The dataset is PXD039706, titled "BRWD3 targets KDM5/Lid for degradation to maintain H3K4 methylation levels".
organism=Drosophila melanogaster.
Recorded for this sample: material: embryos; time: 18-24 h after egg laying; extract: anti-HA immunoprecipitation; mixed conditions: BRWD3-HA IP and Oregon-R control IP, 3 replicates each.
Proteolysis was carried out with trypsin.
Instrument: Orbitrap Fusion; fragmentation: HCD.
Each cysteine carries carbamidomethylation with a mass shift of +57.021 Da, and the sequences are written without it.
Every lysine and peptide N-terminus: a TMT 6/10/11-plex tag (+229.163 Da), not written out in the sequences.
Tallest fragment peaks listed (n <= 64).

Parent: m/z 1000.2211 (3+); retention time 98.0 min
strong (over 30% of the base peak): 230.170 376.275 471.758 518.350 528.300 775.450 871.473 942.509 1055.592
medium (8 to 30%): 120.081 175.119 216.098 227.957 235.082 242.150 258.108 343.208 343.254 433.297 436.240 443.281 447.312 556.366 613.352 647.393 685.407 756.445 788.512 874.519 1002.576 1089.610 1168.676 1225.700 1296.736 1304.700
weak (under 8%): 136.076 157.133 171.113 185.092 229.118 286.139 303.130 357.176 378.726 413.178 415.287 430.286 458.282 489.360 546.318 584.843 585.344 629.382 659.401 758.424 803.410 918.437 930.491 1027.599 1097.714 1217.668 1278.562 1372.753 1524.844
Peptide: NVLEADALLGAIDGISQSQVQEAAK
Certainty: 99%
Theoretical neutral mass: 2997.6388 Da
Precursor mass error: +0.9 ppm
Explained intensity: 72%
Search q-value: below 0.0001
Neutral mass: 2997.641 Da
Annotated peaks:
* 171.11 = int(LG)
* 216.10 = int(SQ)
* 229.12 = int(ID)
* 230.17 = cleaved tag
* 242.15 = int(LGA)
* 258.11 = int(QE)
* 286.14 = int(IDG)
* 303.13 = int(SQS)
* 357.18 = int(VQE)
* 376.28 = y1
* 415.29 = a2
* 430.29 = y2-NH3
* 443.28 = b2
* 447.31 = y2
* 518.35 = y3
* 556.37 = b3
* 629.38 = y4-H2O
* 647.39 = y4
* 685.41 = b4
* 756.45 = b5
* 758.42 = y5-NH3
* 775.45 = y5
* 871.47 = b6
* 874.52 = y6
* 942.51 = b7
* 1002.58 = y7
* 1027.60 = a8
* 1055.59 = b8
* 1089.61 = y8
* 1168.68 = b9
* 1217.67 = y9
* 1225.70 = b10
* 1296.74 = b11
* 1304.70 = y10
* 1524.84 = b13